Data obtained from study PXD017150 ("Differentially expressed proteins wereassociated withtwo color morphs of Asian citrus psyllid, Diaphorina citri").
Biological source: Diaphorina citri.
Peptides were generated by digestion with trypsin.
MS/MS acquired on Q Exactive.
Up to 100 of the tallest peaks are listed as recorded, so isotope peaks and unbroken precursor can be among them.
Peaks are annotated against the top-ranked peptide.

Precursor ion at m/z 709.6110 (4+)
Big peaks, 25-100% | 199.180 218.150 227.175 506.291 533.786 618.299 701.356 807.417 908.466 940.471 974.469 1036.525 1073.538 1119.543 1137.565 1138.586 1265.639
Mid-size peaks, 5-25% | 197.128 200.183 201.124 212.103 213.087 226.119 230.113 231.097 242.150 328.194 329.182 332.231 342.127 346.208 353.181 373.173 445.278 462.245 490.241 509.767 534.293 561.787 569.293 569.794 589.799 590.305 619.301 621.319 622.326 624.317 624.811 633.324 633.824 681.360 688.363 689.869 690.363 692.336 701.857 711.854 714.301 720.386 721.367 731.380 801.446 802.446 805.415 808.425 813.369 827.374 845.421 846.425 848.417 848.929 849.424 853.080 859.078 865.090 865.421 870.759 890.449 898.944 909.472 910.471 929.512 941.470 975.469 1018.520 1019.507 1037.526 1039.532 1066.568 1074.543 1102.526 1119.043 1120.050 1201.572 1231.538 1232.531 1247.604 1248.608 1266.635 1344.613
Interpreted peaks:
| m/z | ion |
|---|---|
| 332.23 | y3 +GKK |
| 506.29 | y5 +SS |
| 621.32 | y6 +D |
| 720.39 | y7 +V |
| 807.42 | y8 +S |
| 908.47 | y9 +T |
| 1036.53 | y10 +Q |
| 1137.57 | y11 +T |
| 569.29 | y11++ |
| 1265.64 | y12 +Q |
| 633.32 | y12++ |
| 689.87 | y13++ +I |
| 848.42 | y16++ +STE |
| 898.94 | y17++ +T |
| 1119.04 | y21++ |
| 227.18 | b2 +LL |
| 940.47 | b8 |
| 1039.53 | b9 +V |
| 890.45 | y9-H2O |
| 1018.52 | y10-H2O |
| 1019.51 | y10-NH3 |
| 509.77 | y10-H2O++ |
| 1119.54 | y11-H2O |
| 1247.60 | y12-H2O |
| 1248.61 | y12-NH3 |
| 624.32 | y12-H2O++ |
| 624.81 | y12-NH3++ |
| 681.36 | y13-NH3++ |
| 561.79 | b10-H2O++ |
| 199.18 | a2 |
| 201.12 | VT internal |
| 212.10 | QT-H2O internal |
| 213.09 | TE-H2O internal |
| 230.11 | QT internal |
| 231.10 | TE internal |
| 242.15 | IQ internal |
| 342.13 | PED internal |
| 373.17 | EDK internal |
| 200.18 | a2 isotope |
| 569.79 | y11++ isotope |
| 622.33 | y6 isotope |
| 633.82 | y12++ isotope |
| 808.43 | y8 isotope |
| 909.47 | y9 isotope |
| 910.47 | y9 2nd isotope |
| 941.47 | b8 isotope |
| 1037.53 | y10 isotope |
| 1266.64 | y12 isotope |
Matches:
1. LLEDKPEDVTSTEIQTQTSVDSSGKK	99%
Formula: C118H199N31O49
Theoretical neutral mass: 2834.4033 Da
Taxon: Diaphorina citri
Measured neutral mass: 2834.415 Da
Order not shown by the fragments: E3-K5, P6-D8, S11-E13, G24-K26